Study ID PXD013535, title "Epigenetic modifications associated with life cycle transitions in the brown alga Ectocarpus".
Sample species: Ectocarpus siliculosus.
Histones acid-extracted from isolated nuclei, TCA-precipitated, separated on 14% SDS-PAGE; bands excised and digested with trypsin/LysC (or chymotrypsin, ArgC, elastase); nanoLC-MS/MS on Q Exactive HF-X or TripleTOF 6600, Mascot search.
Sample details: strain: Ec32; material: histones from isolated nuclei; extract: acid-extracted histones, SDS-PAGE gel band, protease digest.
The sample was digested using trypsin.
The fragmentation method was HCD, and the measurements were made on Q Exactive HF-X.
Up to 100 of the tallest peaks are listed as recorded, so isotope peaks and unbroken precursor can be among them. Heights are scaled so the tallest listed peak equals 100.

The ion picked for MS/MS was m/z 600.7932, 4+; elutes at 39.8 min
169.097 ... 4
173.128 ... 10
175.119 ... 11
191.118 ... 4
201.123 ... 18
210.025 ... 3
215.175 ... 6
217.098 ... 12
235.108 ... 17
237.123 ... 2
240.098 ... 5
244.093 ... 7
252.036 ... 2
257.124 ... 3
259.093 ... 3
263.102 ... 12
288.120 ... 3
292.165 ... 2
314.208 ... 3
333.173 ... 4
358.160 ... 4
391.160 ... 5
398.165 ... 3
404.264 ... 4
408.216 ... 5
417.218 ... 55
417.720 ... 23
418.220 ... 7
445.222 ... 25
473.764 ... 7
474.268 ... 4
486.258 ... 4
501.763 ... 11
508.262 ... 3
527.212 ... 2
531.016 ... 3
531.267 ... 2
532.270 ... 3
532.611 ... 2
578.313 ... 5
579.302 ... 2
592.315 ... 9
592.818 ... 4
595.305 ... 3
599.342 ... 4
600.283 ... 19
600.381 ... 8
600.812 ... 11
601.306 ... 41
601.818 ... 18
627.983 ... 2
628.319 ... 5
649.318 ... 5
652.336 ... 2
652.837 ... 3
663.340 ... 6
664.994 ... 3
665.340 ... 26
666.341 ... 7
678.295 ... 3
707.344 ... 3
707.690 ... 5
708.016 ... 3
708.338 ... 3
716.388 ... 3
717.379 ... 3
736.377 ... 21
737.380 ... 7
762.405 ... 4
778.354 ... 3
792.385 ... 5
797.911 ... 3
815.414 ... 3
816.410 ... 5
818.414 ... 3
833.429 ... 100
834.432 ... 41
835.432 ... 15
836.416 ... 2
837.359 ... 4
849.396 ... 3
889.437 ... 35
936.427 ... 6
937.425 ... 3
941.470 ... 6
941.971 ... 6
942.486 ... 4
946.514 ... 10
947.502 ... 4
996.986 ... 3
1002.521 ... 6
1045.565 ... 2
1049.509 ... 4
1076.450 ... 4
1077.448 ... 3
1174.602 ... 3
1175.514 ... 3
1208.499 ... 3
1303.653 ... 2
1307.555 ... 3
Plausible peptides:
- FDQQSAEYKEEVLPASC(cam)TK(me)R, probability 0.98
Modifications: carbamidomethylation on C17 and methylation on K19; Elemental formula: C103H162N28O36S; Calculated mass: 2399.1427 Da; Precursor error: +0.4 ppm; Share of listed intensity explained: 60%; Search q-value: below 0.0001; Source protein: transketolase (Esi_0002_0327, D7FQF5); Protein's organism: Ectocarpus siliculosus; Neutral mass: 2399.144 Da; Order not shown by the fragments: F1-D2, S5-E7, C17-K19
Ions assigned:
| m/z | ion |
|---|---|
| 175.119 | y1 |
| 578.313 | y4 |
| 665.340 | y5 |
| 333.173 | y5++ |
| 736.377 | y6 |
| 833.429 | y7 |
| 417.218 | y7++ |
| 946.514 | y8 |
| 473.764 | y8++ |
| 1045.565 | y9 |
| 1174.602 | y10 |
| 1303.653 | y11 |
| 652.336 | y11++ |
| 716.388 | y12++ |
| 797.911 | y13++ |
| 532.270 | y13+++ |
| 941.470 | y16++ |
| 627.983 | y16+++ |
| 263.102 | b2 |
| 391.160 | b3 |
| 678.295 | b11++ |
| 815.414 | y7-H2O |
| 816.410 | y7-NH3 |
| 408.216 | y7-H2O++ |
| 579.302 | y10-NH3++ |
| 889.437 | y15-NH3++ |
| 996.986 | y17-NH3++ |
| 1208.499 | b10-H2O |
| 235.108 | a2 |
| 169.097 | internal PA |
| 244.093 | internal DQ |
| 257.124 | internal QQ |
| 259.093 | internal EE |
| 288.120 | internal SAE |
| 292.165 | internal YK |
| 358.160 | internal EEV |
| 486.258 | internal KEEV |
| 417.720 | y7++ isotope |
| 418.220 | y7++ 2nd isotope |
| 474.268 | y8++ isotope |
| 628.319 | y16+++ isotope |
| 652.837 | y11++ isotope |
| 666.341 | y5 isotope |
| 737.380 | y6 isotope |
| 834.432 | y7 isotope |
| 835.432 | y7 2nd isotope |
| 941.971 | y16++ isotope |